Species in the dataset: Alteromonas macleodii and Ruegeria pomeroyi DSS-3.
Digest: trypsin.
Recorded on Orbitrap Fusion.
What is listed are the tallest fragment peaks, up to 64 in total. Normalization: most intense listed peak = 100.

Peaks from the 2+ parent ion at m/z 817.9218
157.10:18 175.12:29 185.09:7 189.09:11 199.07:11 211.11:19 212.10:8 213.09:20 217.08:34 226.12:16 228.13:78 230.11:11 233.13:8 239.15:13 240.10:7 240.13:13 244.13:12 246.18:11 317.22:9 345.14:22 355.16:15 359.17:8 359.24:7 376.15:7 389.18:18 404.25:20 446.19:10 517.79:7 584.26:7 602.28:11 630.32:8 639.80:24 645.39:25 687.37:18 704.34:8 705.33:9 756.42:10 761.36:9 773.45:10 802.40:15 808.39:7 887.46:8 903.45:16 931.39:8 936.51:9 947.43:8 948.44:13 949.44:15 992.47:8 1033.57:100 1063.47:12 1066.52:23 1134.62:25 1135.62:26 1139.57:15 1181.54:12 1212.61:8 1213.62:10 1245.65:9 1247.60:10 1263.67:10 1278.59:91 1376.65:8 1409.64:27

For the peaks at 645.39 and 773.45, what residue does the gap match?
The spacing comes out at 128.06. That corresponds to glutamine (Q), residue mass 128.06.

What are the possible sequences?
* GVSEQTPYQGALSAVK | 0.99

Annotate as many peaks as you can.
  157.10 b(2)
  226.12 b(3)-H2O
  244.13 b(3)
  246.18 y(2)
  317.22 y(3)
  345.14 int. SEQ
  355.16 b(4)-H2O
  389.18 int. PYQ
  404.25 y(4)
  584.26 b(6)-H2O
  602.28 b(6)
  630.32 int. PYQGAL
  645.39 y(7)
  756.42 y(8)-NH3
  773.45 y(8)
  936.51 y(9)
  1033.57 y(10)
  1134.62 y(11)
  1135.62 y(11) 13C
  1245.65 y(12)-NH3
Further peaks fit a co-eluting peptide: VQMPDYTDQAELAR, charge 2, m/z 818.88; its peaks: y(1) 175.12, b(2) 228.13, b(3) 359.17, y(3) 359.24, y(6) 687.37, y(7) 802.40, y(8) 903.45, y(9) 1066.52, y(10) 1181.54, y(11) 1278.59, y(12) 1409.64